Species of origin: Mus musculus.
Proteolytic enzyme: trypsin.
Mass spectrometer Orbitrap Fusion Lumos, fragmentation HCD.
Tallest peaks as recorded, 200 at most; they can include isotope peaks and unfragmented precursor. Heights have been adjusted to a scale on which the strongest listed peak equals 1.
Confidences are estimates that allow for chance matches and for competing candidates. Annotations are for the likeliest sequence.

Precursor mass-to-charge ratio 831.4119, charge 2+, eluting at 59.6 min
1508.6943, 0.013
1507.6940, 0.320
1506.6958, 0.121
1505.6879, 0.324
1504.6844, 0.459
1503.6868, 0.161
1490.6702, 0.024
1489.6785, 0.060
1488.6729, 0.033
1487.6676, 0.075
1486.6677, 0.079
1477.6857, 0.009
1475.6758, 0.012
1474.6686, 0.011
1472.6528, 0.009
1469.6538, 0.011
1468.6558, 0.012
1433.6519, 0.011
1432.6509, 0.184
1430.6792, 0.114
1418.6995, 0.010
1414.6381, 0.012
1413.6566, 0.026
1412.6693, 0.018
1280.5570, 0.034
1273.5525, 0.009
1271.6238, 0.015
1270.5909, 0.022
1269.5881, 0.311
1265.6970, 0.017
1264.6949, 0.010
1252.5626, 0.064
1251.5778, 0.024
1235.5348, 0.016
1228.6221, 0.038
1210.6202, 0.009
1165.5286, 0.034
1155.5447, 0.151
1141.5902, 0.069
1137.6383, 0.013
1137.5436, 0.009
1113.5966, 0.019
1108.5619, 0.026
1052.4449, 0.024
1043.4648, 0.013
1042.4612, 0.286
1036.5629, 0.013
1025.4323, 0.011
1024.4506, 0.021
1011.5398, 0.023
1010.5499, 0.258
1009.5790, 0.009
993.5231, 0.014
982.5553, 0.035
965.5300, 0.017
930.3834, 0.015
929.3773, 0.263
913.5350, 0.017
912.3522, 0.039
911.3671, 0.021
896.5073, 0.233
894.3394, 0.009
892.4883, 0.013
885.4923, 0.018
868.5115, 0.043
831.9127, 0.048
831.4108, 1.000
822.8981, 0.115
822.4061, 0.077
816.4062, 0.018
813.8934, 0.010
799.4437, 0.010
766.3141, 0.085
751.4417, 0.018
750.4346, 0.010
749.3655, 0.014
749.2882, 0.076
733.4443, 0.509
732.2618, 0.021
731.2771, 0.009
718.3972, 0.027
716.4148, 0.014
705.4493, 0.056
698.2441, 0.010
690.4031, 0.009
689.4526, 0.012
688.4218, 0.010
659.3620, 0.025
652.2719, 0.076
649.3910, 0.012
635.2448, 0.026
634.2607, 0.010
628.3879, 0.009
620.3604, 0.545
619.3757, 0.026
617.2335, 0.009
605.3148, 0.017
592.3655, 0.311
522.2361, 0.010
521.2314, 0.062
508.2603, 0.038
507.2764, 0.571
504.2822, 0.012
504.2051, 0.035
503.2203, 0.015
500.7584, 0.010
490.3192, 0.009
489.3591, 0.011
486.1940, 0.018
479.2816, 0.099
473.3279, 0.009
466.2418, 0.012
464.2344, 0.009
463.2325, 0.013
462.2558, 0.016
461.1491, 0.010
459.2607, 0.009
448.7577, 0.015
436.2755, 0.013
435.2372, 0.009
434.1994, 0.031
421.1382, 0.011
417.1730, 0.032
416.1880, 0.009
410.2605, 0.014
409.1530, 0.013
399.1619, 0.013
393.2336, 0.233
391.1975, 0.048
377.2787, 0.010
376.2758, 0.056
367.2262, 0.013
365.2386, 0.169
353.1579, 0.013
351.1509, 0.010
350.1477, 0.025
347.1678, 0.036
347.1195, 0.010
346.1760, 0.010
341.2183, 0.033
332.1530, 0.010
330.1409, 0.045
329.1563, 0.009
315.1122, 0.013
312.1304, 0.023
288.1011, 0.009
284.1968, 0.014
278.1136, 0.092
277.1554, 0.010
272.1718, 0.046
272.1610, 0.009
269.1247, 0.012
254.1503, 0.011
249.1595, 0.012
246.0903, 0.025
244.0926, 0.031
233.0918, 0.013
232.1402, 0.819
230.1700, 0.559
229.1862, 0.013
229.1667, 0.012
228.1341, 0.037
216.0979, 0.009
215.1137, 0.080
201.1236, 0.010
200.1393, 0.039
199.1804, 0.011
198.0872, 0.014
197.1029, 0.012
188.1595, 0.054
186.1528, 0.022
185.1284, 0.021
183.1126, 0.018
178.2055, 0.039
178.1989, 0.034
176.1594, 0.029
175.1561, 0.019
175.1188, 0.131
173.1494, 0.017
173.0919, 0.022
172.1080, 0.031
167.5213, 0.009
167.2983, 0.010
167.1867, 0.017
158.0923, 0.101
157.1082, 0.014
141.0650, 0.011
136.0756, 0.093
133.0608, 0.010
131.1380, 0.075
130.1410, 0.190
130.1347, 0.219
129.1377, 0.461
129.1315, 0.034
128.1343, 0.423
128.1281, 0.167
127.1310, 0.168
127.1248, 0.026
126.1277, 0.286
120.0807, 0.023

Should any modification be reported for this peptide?
Yes; a TMT 6/10/11-plex tag on the N-terminus.

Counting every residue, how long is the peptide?
It contains 12 residues.

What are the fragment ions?
y1 +R = 175.1188, y2 +G = 232.1402, y3 +D = 347.1678, y4 +S = 434.1994, y5 +S = 521.2314, y6 +M = 652.2719, y7 +N = 766.3141, y8 +Y = 929.3773, y9 +I = 1042.4612, y10 +I = 1155.5447, y11 +N = 1269.5881, b1 +[TMT6plex]-Y = 393.2336, b2 +N = 507.2764, b3 +I = 620.3604, b4 +I = 733.4443, b5 +Y = 896.5073, b6 +N = 1010.5499, b7 +M = 1141.5902, b8 +S = 1228.6221, b10 +SD = 1430.6792, y1-H2O = 157.1082, y1-NH3 = 158.0923, y2-NH3 = 215.1137, y3-H2O = 329.1563, y3-NH3 = 330.1409, y4-H2O = 416.1880, y4-NH3 = 417.1730, y5-H2O = 503.2203, y5-NH3 = 504.2051, y6-H2O = 634.2607, y6-NH3 = 635.2448, y7-NH3 = 749.2882, y8-H2O = 911.3671, y8-NH3 = 912.3522, y9-H2O = 1024.4506, y9-NH3 = 1025.4323, y10-H2O = 1137.5436, y11-H2O = 1251.5778, y11-NH3 = 1252.5626, b4-NH3 = 716.4148, b6-NH3 = 993.5231, b8-H2O = 1210.6202, b10-H2O = 1412.6693, b10-NH3 = 1413.6566, a1 = 365.2386, a2 = 479.2816, a3 = 592.3655, a4 = 705.4493, a5 = 868.5115, a6 = 982.5553, a7 = 1113.5966, parent-H2O²⁺ = 822.4061, parent-NH3²⁺ = 822.8981, parent²⁺ = 831.4108, int. NI-CO = 200.1393, int. NI = 228.1341, int. NM = 246.0903, int. IY-CO = 249.1595, int. IY = 277.1554, int. YN = 278.1136, int. NII = 341.2183, int. SSDG = 347.1195, int. IYN = 391.1975, int. YNM = 409.1530, int. MSSD = 421.1382, int. NIIY = 504.2822, int. IYNM = 522.2361, immonium Y = 136.0756, whole tag = 230.1700, reporter = 126.1277, reporter = 127.1248, reporter = 127.1310, reporter = 128.1281, reporter = 128.1343, reporter = 129.1315, reporter = 129.1377, reporter = 130.1347, reporter = 130.1410, reporter = 131.1380, parent²⁺+i = 831.9127, y8+i = 930.3834, y9+i = 1043.4648, y11+i = 1270.5909

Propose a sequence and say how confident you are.
- [TMT6plex]-YNIIYNMSSDGR [99%]

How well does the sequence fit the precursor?
The mass error is +0.6 ppm, as the calculated m/z is 831.4114.

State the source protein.
Cytochrome P450 4A14 (Cyp4a14, O35728), residues 236 to 247.

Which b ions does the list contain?
b1, b2, b3, b4, b5, b6, b7, b8 and b10.